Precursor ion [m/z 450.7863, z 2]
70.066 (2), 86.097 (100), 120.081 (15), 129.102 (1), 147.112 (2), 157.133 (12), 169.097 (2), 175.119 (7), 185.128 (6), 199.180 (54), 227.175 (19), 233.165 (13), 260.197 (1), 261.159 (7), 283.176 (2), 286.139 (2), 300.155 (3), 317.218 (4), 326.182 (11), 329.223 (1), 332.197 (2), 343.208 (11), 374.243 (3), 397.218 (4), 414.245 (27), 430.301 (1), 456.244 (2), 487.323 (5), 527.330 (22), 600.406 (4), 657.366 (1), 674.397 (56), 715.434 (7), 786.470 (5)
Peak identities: 175.119 -> y1+ +R | 343.208 -> y3+ +PA | 414.245 -> y4+ +A | 527.330 -> y5+ +L | 674.397 -> y6+ +F | 227.175 -> b2+ +LI | 374.243 -> b3+ +F | 487.323 -> b4+ +L | 326.182 -> y3-NH3+ | 397.218 -> y4-NH3+ | 657.366 -> y6-NH3+ | 199.180 -> a2+ | 157.133 -> int(LA-CO) | 169.097 -> int(AP) | 185.128 -> int(LA) | 233.165 -> int(IF-CO) | 261.159 -> int(IF) | 332.197 -> int(FLA) | 70.066 -> imm. P | 86.097 -> imm. L/I | 120.081 -> imm. F
Putative peptide: LIFLAPAR
ID confidence: 99%
Other candidates: none
Formula: C44H73N11O9
Error: -1.4 ppm
Share of listed intensity explained: 92%
Backbone bonds with an ion: 5 of 7
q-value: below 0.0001
From protein: Large ribosomal subunit assembly factor BipA (typA, A0AAX1JZJ9)
Observed mass: 899.558 Da
Order not fixed by the main ion series: P6-A7

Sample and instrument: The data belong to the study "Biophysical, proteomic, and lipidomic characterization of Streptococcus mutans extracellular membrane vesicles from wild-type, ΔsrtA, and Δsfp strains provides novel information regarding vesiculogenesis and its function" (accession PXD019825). The sample comes from Streptococcus mutans serotype C. Conditions of this sample: material: cytoplasmic membrane; medium: Terleckyj defined medium; genotype: wild type. The protease here was trypsin. The experiment used Q Exactive HF as its mass spectrometer.